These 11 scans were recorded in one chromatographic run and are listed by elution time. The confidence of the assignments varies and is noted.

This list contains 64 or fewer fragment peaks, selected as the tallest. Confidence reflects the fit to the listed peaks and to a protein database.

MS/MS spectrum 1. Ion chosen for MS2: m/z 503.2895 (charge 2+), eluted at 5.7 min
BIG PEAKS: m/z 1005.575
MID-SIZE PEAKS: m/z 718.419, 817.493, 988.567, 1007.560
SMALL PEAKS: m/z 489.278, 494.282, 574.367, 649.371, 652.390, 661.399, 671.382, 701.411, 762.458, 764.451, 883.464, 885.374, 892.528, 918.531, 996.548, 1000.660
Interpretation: STVGSAISRK
P(correct): 98%
Modified residues: none
Monoisotopic mass: 1004.5615 Da
Explained peaks: 494.28 p-H2O²⁺; 574.37 y5; 661.40 y6; 718.42 y7; 817.49 y8; 918.53 y9; 1005.58 p

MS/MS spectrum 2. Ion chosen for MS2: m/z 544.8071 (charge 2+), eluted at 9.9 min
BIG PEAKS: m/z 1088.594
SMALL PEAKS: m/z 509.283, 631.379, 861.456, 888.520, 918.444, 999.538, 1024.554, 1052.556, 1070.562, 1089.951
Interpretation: AEEKIKSVGGA
P(correct): 90%
Modified residues: none
Monoisotopic mass: 1087.5873 Da
Explained peaks: 509.28 y10²⁺; 631.38 y7; 888.52 y9; 999.54 b10; 1088.59 p

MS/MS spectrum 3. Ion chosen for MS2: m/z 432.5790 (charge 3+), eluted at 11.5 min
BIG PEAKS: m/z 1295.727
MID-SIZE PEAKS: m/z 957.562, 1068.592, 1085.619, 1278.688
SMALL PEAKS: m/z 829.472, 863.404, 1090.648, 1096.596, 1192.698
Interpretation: [Gln->pyro-Glu]-QVQKQRARELG
P(correct): 90%
Modified residues: cyclisation to pyroglutamate on the N-terminus
Monoisotopic mass: 1294.7106 Da
Explained peaks: 829.47 y7; 957.56 y8; 1068.59 y9-NH3; 1085.62 y9; 1295.73 p

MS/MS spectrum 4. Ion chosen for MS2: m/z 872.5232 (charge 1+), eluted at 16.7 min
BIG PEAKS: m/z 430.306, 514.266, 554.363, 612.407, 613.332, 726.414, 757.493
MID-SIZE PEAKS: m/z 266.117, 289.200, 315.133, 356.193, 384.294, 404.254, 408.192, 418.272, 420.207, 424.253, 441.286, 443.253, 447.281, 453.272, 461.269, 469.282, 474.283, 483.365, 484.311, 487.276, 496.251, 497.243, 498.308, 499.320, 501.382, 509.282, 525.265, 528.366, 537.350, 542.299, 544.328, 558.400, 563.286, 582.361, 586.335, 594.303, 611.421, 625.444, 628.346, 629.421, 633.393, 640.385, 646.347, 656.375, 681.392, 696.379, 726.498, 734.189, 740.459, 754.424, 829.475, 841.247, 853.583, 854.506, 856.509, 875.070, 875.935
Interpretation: DQAKAVLK
P(correct): 98%
Modified residues: none
Monoisotopic mass: 871.5127 Da
Explained peaks: 315.13 b3; 430.31 y4; 496.25 b5-H2O; 497.24 b5-NH3; 514.27 b5; 558.40 y5; 612.41 y6-NH3; 613.33 b6; 629.42 y6; 726.41 b7; 740.46 y7-NH3; 757.49 y7; 854.51 p-H2O

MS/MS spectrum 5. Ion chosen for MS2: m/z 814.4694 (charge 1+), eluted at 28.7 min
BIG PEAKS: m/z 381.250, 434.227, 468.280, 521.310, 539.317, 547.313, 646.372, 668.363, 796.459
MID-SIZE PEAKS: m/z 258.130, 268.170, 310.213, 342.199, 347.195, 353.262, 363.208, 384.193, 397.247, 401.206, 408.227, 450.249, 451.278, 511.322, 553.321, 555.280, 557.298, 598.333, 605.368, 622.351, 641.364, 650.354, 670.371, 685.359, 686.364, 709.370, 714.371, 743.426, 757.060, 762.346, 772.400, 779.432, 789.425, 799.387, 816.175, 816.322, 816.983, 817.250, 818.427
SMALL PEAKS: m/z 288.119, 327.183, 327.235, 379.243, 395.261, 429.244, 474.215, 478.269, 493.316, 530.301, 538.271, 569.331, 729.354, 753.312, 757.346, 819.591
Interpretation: APVISAEK
P(correct): 98%
Modified residues: none
Monoisotopic mass: 813.4596 Da
Explained peaks: 268.17 b3; 288.12 int. SAE; 310.21 int. PVI; 347.20 y3; 381.25 b4; 397.25 int. PVIS; 401.21 int. ISAE; 434.23 y4; 468.28 b5; 511.32 a6; 521.31 b6-H2O; 530.30 y5-NH3; 539.32 b6; 547.31 y5; 646.37 y6; 650.35 b7-H2O; 668.36 b7; 743.43 y7; 796.46 p-H2O

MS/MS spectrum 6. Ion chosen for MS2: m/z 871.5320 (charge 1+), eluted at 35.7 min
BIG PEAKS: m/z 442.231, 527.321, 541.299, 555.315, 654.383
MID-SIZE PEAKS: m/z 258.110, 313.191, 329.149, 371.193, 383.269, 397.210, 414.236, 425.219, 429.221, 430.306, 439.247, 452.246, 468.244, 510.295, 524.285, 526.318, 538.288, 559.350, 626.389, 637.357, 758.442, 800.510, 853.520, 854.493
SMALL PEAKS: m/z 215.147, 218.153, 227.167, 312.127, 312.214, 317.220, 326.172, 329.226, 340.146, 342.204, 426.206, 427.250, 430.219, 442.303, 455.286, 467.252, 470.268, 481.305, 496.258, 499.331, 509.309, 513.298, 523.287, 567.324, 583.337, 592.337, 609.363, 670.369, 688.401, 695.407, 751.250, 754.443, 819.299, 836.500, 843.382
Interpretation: LAQEIVKA
P(correct): 95%
Modified residues: none
Monoisotopic mass: 870.5175 Da
Explained peaks: 218.15 y2; 258.11 int. QE; 313.19 b3; 317.22 y3; 329.15 int. AQE; 342.20 int. EIV; 371.19 int. QEI; 414.24 a4; 430.31 y4; 442.23 b4; 470.27 int. QEIV; 527.32 a5; 538.29 b5-NH3; 555.32 b5; 559.35 y5; 626.39 a6; 637.36 b6-NH3; 654.38 b6; 670.37 y6-NH3; 758.44 y7; 853.52 p-H2O; 854.49 p-NH3

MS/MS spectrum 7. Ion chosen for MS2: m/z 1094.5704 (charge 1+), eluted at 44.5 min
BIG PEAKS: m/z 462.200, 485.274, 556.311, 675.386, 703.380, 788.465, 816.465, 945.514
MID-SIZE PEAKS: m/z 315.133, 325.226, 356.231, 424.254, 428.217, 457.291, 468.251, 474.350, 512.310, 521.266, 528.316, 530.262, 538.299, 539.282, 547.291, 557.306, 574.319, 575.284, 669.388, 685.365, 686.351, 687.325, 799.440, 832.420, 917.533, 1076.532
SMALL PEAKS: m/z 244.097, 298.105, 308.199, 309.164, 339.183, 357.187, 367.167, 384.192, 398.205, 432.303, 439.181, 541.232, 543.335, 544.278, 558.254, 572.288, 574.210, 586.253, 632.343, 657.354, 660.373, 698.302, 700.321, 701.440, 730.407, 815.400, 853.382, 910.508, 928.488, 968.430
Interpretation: KINEAFIEM
P(correct): 98%
Modified residues: none
Monoisotopic mass: 1093.5478 Da
Explained peaks: 244.10 int. NE; 315.13 int. NEA; 356.23 b3; 428.22 int. INEA; 462.20 int. NEAF; 468.25 b4-NH3; 485.27 b4; 528.32 a5; 538.30 b5-H2O; 539.28 b5-NH3; 556.31 b5; 557.31 b5 isotope; 675.39 a6; 685.37 b6-H2O; 686.35 b6-NH3; 703.38 b6; 788.47 a7; 799.44 b7-NH3; 816.47 b7; 853.38 y7; 928.49 b8-NH3; 945.51 b8

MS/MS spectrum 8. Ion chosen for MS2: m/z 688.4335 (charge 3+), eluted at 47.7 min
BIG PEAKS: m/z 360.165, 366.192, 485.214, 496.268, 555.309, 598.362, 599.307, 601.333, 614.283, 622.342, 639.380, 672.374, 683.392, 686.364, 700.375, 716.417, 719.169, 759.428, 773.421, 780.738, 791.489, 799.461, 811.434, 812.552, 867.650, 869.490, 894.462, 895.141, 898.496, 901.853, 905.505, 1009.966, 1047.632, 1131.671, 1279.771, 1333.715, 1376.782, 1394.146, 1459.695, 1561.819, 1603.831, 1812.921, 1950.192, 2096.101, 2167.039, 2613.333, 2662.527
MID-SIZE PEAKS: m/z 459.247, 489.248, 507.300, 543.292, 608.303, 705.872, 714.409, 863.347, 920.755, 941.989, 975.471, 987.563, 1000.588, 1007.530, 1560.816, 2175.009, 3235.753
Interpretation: unassigned

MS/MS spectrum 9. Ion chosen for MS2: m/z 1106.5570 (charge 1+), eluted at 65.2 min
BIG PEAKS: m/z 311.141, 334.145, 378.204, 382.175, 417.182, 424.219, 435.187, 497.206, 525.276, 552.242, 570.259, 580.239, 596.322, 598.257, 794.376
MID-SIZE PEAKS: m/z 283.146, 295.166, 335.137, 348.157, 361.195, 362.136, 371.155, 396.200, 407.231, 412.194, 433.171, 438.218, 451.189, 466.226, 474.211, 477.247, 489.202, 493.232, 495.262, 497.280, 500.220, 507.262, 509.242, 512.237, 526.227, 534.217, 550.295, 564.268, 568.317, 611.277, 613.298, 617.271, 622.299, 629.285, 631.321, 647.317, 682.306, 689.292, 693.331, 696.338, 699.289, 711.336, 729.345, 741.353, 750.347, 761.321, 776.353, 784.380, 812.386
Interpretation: TLYFADTYL
P(correct): 95%
Modified residues: none
Monoisotopic mass: 1105.5332 Da
Explained peaks: 295.17 y2; 334.15 int. FAD; 378.20 b3; 382.18 int. YFA; 424.22 int. LYF; 435.19 int. FADT; 451.19 int. ADTY; 493.23 y4-H2O; 495.26 int. LYFA; 497.21 int. YFAD; 497.28 a4; 507.26 b4-H2O; 525.28 b4; 564.27 y5-H2O; 693.33 b6-H2O; 711.34 b6; 729.35 y6; 784.38 a7; 794.38 b7-H2O; 812.39 b7

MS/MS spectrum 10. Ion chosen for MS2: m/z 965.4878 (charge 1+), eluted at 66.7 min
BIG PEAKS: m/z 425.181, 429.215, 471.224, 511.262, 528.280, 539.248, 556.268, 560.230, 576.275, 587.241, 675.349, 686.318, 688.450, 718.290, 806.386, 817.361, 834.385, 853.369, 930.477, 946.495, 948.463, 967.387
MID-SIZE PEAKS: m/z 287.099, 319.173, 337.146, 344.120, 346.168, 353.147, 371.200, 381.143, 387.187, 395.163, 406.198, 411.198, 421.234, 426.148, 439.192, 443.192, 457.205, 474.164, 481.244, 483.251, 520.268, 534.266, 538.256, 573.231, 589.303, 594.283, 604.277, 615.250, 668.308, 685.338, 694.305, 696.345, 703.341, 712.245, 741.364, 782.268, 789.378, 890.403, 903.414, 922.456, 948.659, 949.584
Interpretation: VGNDGIFML
P(correct): 90%
Modified residues: none
Monoisotopic mass: 964.4688 Da
Explained peaks: 287.10 int. GND; 344.12 int. GNDG; 425.18 b5-H2O; 426.15 b5-NH3; 443.19 b5; 528.28 a6; 538.26 b6-H2O; 539.25 b6-NH3; 556.27 b6; 675.35 a7; 685.34 b7-H2O; 686.32 b7-NH3; 703.34 b7; 806.39 a8; 817.36 b8-NH3; 834.39 b8; 948.46 p-NH3

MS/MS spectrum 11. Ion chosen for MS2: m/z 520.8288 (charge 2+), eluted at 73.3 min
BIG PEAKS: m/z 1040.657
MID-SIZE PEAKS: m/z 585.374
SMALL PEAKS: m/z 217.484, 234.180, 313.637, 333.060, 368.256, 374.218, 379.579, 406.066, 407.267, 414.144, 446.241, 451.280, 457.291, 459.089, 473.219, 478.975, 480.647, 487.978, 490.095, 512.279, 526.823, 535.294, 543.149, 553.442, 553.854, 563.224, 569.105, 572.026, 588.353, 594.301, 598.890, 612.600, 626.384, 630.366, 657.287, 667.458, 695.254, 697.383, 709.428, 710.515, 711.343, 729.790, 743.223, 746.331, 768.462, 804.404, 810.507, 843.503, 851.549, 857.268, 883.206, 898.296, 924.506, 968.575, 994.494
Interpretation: unidentified

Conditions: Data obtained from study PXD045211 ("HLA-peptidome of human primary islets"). The sample is from Homo sapiens. The sample: material: pancreatic islets; clinical group: non-diabetic donor; treatment: none (untreated); extract: HLA class I-bound peptides (W6/32 immunoprecipitation). The samples were not digested with a protease. Data were collected on timsTOF SCP.